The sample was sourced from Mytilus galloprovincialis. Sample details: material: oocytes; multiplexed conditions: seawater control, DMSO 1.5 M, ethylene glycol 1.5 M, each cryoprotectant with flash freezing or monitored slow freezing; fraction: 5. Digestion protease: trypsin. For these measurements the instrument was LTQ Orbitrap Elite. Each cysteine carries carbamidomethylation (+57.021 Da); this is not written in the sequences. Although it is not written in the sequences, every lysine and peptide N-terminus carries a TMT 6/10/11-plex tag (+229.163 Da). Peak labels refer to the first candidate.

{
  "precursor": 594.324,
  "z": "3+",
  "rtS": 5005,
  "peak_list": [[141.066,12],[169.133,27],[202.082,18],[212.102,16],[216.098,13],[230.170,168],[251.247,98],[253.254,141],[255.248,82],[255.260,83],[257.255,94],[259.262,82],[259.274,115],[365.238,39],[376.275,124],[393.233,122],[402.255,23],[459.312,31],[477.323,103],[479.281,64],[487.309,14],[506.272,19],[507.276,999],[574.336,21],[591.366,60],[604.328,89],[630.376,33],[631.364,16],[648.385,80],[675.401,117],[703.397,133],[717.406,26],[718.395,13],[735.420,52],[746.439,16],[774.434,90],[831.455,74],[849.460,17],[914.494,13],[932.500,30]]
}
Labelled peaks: {"int NS": 202.082, "int NP": 212.102, "int TN": 216.098, "whole tag": 230.170, "a1": 365.238, "y1": 376.275, "b1": 393.233, "y2-H2O": 459.312, "y2": 477.323, "a2": 479.281, "b2": 507.276, "y3-NH3": 574.336, "y3": 591.366, "b3": 604.328, "y4-H2O": 630.376, "y4-NH3": 631.364, "y4": 648.385, "a4": 675.401, "b4": 703.397, "y5-H2O": 717.406, "y5-NH3": 718.395, "y5": 735.420, "a5": 746.439, "b5": 774.434, "b6": 831.455, "y6": 849.460, "b7-H2O": 914.494, "b7": 932.500}
Rank 1: YNPVAGTNSGNTK
Match confidence: very high, 99%
Competing matches: none
PTMs: only the fixed ones
Chemical formula: C71[13C]8H127N19[15N]2O25
Explained intensity: 77%
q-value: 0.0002
Precursor neutral mass: 1779.950 Da